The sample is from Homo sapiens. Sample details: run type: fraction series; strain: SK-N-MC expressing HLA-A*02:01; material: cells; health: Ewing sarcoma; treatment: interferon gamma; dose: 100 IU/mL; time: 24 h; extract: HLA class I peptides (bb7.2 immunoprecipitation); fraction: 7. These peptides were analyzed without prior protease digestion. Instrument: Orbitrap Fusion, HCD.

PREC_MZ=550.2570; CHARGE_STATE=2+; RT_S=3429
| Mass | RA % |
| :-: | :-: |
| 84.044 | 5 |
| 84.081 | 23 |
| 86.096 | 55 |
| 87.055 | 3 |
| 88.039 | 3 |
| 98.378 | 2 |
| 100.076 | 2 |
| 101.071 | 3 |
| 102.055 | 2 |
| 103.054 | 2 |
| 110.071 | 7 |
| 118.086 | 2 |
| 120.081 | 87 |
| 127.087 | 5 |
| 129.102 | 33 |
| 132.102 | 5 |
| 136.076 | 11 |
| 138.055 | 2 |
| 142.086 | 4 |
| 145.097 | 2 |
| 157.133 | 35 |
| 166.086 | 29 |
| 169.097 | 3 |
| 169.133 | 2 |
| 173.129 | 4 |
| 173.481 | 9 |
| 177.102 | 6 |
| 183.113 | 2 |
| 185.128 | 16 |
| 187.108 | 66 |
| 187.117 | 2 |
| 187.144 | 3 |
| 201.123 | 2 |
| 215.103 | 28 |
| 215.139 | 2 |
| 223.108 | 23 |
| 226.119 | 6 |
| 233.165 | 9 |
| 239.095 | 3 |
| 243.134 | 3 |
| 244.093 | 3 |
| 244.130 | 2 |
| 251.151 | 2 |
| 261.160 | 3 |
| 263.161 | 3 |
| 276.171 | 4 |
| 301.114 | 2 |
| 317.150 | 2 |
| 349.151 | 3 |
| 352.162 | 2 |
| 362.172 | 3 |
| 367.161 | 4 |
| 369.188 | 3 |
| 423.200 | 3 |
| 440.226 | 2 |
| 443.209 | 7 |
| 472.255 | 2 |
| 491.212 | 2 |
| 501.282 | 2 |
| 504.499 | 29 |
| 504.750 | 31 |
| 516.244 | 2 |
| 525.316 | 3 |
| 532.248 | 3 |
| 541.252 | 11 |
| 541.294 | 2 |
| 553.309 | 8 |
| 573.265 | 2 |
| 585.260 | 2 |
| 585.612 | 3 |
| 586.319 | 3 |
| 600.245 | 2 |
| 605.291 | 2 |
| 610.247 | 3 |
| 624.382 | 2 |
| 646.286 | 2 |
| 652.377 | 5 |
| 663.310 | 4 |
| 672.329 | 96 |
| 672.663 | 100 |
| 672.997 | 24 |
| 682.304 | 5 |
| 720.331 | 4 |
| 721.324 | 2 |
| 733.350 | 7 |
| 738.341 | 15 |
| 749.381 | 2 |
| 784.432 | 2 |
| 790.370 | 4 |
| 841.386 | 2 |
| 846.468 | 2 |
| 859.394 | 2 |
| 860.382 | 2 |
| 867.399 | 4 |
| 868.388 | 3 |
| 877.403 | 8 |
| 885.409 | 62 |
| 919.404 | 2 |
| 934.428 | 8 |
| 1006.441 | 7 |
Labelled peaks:
166.086: y1
223.108: y2
367.161: y4
610.247: y6
738.341: y7
885.409: y8
443.209: y8²⁺
215.103: b2
362.172: b3
605.291: b5
733.350: b6
790.370: b7
877.403: b8
934.428: b9
349.151: y4-H2O
720.331: y7-H2O
867.399: y8-H2O
868.388: y8-NH3
472.255: b4-H2O
859.394: b8-H2O
860.382: b8-NH3
88.039: a1
187.108: a2
541.252: precursor-H2O²⁺
301.114: int. DQG
84.044: immonium Q-NH3
84.081: immonium K-NH3
101.071: immonium Q
120.081: immonium F
Call: DVFKDQGSGF (0.99)
Modified residues: none
Formula: C49H70N12O17
Calculated monoisotopic mass: 1098.4982 Da
Intensity explained: 40%
Protein: HBS1-like protein (HBS1L, Q9Y450)
Position in protein: 494-503
Precursor neutral mass: 1098.499 Da
Order not shown by the fragments: D1-V2